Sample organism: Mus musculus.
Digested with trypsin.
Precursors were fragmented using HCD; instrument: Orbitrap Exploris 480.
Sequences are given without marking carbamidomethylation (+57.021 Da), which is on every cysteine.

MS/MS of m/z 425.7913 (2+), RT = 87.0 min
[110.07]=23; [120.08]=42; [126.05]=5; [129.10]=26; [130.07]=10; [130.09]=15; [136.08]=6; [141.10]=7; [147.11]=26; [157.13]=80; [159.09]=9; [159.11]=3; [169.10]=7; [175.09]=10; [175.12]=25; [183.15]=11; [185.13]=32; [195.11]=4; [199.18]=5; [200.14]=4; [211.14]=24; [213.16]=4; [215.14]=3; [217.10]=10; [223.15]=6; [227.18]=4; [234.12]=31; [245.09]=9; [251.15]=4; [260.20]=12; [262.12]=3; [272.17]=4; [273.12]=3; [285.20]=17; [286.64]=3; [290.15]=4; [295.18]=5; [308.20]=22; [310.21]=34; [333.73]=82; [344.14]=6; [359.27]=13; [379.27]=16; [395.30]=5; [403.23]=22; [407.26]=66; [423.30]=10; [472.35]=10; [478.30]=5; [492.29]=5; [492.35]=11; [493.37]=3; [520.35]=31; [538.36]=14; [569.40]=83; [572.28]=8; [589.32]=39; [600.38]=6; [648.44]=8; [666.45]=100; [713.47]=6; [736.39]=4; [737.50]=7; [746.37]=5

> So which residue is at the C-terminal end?
That is lysine (K).

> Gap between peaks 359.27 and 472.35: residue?
Gap of 113.08 observed, consistent with residue mass 113.08 for leucine or isoleucine (L/I).

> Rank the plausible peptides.
LAPPLVIK
ID confidence: 99%

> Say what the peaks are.
* 129.10 = y1-H2O
* 130.09 = y1-NH3
* 141.10 = int AP-CO
* 147.11 = y1
* 157.13 = a2
* 169.10 = int AP
* 183.15 = int PL-CO
* 185.13 = b2
* 195.11 = int PP
* 211.14 = int PL
* 213.16 = int LV
* 260.20 = y2
* 285.20 = y5++
* 308.20 = int PPL
* 310.21 = int PLV
* 333.73 = y6++
* 359.27 = y3
* 407.26 = int PPLV
* 423.30 = int PLVI
* 472.35 = y4
* 520.35 = int PPLVI
* 569.40 = y5
* 666.45 = y6